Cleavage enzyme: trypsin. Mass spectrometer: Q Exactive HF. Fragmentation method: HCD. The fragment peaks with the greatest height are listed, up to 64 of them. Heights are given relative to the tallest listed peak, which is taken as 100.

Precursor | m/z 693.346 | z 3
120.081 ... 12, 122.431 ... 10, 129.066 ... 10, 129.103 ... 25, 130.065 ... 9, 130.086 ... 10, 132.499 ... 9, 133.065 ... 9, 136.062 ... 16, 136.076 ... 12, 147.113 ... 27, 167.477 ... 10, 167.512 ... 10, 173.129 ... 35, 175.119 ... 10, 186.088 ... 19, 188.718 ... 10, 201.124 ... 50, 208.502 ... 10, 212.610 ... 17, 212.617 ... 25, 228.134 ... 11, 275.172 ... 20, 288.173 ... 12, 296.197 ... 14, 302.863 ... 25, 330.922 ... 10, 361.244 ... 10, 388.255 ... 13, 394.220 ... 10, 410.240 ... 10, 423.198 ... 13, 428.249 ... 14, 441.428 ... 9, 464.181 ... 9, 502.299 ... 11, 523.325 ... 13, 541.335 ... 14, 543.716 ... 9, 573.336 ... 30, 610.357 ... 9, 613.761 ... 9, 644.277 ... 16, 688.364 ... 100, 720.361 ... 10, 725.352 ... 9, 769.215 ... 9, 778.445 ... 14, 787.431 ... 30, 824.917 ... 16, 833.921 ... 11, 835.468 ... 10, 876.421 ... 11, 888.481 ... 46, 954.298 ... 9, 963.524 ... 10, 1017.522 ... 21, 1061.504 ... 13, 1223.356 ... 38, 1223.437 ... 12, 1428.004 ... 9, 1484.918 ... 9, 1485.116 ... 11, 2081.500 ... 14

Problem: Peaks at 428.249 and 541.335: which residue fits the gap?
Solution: The match is leucine or isoleucine (L/I): gap 113.086, residue mass 113.084.

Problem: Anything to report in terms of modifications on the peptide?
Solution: Yes: phosphorylation on S7.

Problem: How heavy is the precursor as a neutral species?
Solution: (m/z − 1.00728) × 3 = 2077.016 Da.

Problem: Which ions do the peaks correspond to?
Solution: {"internal-AG": 129.07, "y1-H2O": 129.10, "y1-NH3": 130.09, "y1": 147.11, "a2": 173.13, "internal-GQ": 186.09, "b2": 201.12, "internal-NL": 228.13, "y2": 275.17, "b3-H2O": 296.20, "y3": 388.26, "y7++": 394.22, "b5-H2O": 410.24, "b5": 428.25, "y4": 502.30, "b6-H2O": 523.33, "b6": 541.34, "y5": 573.34, "b7-H3PO4": 610.36, "y6": 688.36, "y14-H3PO4++": 720.36, "b9-H3PO4": 778.45, "y7": 787.43, "y17-H3PO4++": 833.92, "b10-H3PO4": 835.47, "b9": 876.42, "y8": 888.48, "b11-H3PO4": 963.52, "y9": 1017.52, "b11": 1061.50}

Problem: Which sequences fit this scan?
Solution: LSLGGIS[Phospho]PAGQETVDANLQK
Match confidence: 0.99

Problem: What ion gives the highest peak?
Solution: It is y6 at m/z 688.364: the last 6 residues (DANLQK), charge 1+.

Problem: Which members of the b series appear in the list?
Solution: b2, b5, b6, b9 and b11.